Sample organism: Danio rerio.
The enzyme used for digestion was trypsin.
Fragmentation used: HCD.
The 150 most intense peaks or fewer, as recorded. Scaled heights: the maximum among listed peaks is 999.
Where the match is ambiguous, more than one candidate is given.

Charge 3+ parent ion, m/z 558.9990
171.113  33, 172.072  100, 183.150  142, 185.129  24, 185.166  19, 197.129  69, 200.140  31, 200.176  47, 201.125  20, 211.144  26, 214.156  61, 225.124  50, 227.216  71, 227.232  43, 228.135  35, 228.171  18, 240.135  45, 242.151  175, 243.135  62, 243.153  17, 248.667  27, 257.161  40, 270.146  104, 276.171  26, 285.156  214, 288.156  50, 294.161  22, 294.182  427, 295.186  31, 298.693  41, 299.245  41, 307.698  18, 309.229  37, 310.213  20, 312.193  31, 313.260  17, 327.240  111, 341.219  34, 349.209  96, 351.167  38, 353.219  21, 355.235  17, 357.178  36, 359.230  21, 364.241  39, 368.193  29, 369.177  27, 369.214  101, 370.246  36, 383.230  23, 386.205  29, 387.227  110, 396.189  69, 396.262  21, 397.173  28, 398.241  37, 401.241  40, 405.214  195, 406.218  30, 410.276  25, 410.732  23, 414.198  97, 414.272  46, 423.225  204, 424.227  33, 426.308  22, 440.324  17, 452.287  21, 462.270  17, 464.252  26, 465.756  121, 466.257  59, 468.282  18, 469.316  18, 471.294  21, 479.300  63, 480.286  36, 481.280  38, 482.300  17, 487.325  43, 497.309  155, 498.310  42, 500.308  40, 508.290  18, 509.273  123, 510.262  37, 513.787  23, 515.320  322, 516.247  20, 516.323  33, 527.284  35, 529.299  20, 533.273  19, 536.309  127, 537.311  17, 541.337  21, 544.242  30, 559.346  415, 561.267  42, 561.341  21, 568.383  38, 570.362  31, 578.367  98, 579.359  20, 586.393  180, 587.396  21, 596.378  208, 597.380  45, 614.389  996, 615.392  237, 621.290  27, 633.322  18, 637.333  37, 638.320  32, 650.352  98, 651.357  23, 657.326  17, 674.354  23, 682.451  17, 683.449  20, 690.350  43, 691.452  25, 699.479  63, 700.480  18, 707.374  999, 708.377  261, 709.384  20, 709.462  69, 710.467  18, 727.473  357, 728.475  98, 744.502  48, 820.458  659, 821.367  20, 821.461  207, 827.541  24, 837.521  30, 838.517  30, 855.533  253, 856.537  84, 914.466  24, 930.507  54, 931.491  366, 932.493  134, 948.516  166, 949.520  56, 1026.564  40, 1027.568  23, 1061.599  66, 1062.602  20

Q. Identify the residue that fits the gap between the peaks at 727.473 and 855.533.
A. Difference 128.060, in line with glutamine (Q) (residue mass 128.059).

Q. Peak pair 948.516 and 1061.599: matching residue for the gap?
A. Spacing 113.083 -> leucine or isoleucine (L/I), residue mass 113.084.

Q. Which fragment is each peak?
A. 707.37 = y6, 614.39 = b6, 820.46 = y7, 294.18 = y2, 931.49 = y8-NH3, 727.47 = b7, 515.32 = b5, 708.38 = y6 iso1, 855.53 = b8, 615.39 = b6 iso1, 285.16 = internal-LGN, 596.38 = b6-H2O, 821.46 = y7 iso1, 423.23 = y3, 405.21 = y3-H2O, 586.39 = a6, 242.15 = internal-LQ, 948.52 = y8, 497.31 = b5-H2O, 932.49 = y8-NH3 iso1, 536.31 = y4, 465.76 = y8-H2O²⁺, 327.24 = b3, 387.23 = internal-VVST, 270.15 = internal-VST-H2O, 172.07 = internal-GN, 650.35 = y5, 728.48 = b7 iso1, 414.20 = internal-GNIE, 856.54 = b8 iso1, 709.46 = b7-H2O, 1061.60 = y9, 699.48 = a7, 243.14 = internal-IE, 214.16 = internal-LQ-CO, 466.26 = y8-H2O²⁺ iso1, 949.52 = y8 iso1, 930.51 = y8-H2O, 288.16 = internal-VST, 225.12 = internal-IE-H2O, 200.18 = a2, 414.27 = b4, 597.38 = b6-H2O iso1, 690.35 = y6-NH3, 487.33 = a5, 498.31 = b5-H2O iso1, 298.69 = b6-H2O²⁺, 299.25 = a3, 401.24 = internal-STVL, 364.24 = b7²⁺, 398.24 = internal-LGNI, 309.23 = b3-H2O, 357.18 = internal-NIE, 228.14 = internal-NI, 341.22 = internal-VLQ, 171.11 = internal-LG, 516.32 = b5 iso1, 424.23 = y3 iso1, 200.14 = internal-NI-CO, 295.19 = y2 iso1, 406.22 = y3-H2O iso1, 837.52 = b8-H2O, 838.52 = b8-H2O iso1, 276.17 = y2-H2O, 211.14 = b2-NH3, 827.54 = a8, 410.73 = y7²⁺, 651.36 = y5 iso1, 587.40 = a6 iso1, 396.26 = b4-H2O, 561.34 = b11-H2O²⁺, 1062.60 = y9 iso1, 709.38 = y6 iso2, 310.21 = b3-NH3, 201.13 = internal-TV, 307.70 = b6²⁺, 228.17 = b2, 700.48 = a7 iso1, 710.47 = b7-H2O iso1, 633.32 = y5-NH3, 243.15 = internal-LQ iso1, 355.24 = b7-H2O²⁺, 537.31 = y4 iso1

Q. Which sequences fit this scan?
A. KVVSTVLQLGNIEFK
How sure: 99%

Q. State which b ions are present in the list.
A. b2, b3, b4, b5, b6, b7 and b8.

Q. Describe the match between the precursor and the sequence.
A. Error +2.1 ppm vs. calculated m/z 558.9978.